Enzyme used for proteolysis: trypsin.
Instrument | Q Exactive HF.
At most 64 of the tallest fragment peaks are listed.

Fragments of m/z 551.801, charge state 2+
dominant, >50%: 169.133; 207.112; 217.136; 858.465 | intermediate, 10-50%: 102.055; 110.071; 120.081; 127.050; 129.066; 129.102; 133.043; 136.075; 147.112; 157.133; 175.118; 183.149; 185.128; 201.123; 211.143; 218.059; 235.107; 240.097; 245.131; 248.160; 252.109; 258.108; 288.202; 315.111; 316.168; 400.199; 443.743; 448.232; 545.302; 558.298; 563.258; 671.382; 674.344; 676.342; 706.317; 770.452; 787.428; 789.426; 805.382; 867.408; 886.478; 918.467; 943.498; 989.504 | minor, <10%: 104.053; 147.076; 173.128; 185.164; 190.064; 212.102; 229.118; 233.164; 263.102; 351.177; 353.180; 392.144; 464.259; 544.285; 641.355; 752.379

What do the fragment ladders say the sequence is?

Charge 2+ and m/z 551.801 put the neutral mass of the precursor at 1101.587 Da.

Reading from the C-terminal end, the y series starts at water plus a proton (19.018):
y1 175.118: +156.100 = R
y2 288.202: +113.084 = L/I
y4 545.302: +257.100 = maybe A + W, or C(+57.02) + P, or E + Q; order not shown
y5 674.344: +129.042 = E
y6 787.428: +113.084 = L/I
y7 858.465: +71.037 = A
y8 989.504: +131.039 = M
From the last y ion to the whole peptide (MH+): 113.09 = L/I

b ions read from the N-terminal end; the starting point is a proton (1.007):
b2 245.131: +244.124 = maybe F + P, or L/I + M; order not shown
b3 316.168: +71.037 = A
b5 558.298: +242.130 = maybe E + L/I, or K + N; order not shown

That gives LMALE[257.100 Da]LR; these steps do not settle the rest. I and L are not distinguished.

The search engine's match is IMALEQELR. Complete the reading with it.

QE accounts for the 257.100 gap (calc. 257.101).
Its calculated mass is 1101.585 Da, and the precursor gives 1101.587.

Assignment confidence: confident, 99%
Interpreted peaks:
  102.06 immonium E
  104.05 immonium M
  175.12 y1
  217.14 a2
  245.13 b2
  288.20 y2
  316.17 b3
  545.30 y4
  558.30 b5
  674.34 y5
  787.43 y6
  858.47 y7
  989.50 y8
Another precursor seems to contribute: C[+57.0215]GPLIDLC[+57.0215]R (2+, m/z 552.27): b2 218.06, b3 315.11, y3 448.23, y4 563.26, y5 676.34, y6 789.43, y7 886.48, y8 943.50